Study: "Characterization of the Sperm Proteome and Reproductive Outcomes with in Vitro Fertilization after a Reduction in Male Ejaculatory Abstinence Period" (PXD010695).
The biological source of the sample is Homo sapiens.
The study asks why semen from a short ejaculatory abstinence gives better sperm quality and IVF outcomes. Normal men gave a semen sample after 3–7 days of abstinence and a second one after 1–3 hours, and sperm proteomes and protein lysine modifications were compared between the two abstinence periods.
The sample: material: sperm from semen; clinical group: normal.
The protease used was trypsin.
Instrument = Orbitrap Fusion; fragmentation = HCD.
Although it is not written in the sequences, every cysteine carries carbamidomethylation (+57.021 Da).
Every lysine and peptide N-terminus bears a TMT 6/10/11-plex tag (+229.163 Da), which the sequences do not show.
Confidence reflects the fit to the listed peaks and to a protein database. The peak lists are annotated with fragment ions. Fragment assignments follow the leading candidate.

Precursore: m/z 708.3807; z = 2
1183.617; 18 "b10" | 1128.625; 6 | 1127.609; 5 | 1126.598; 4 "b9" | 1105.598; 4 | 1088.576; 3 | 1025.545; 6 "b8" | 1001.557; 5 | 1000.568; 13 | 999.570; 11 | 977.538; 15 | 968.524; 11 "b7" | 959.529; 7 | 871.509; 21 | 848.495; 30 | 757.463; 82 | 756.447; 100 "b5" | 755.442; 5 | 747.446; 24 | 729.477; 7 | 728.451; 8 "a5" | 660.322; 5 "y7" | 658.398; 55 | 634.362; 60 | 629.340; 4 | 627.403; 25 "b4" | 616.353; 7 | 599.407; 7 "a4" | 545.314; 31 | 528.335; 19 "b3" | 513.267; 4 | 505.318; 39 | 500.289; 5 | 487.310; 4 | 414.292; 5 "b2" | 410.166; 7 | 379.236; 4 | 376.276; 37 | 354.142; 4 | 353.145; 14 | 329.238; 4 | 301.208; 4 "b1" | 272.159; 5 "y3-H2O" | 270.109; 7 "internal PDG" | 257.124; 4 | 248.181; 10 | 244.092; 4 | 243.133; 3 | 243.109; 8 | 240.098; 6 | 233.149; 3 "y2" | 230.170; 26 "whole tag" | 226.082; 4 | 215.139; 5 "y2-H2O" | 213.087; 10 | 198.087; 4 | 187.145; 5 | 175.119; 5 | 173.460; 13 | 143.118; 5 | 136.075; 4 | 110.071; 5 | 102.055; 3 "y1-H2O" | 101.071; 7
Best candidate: ALNVEPDGTGLT (confident, 99%)
Monoisotopic mass: 1414.7507 Da
Bonds covered: 9 of 11
Protein match: Peroxiredoxin-5, mitochondrial (PRDX5, P30044)
Protein's organism: Homo sapiens
Observed mass: 1414.747 Da
Order not fixed by the main ion series: P6-D7, L11-T12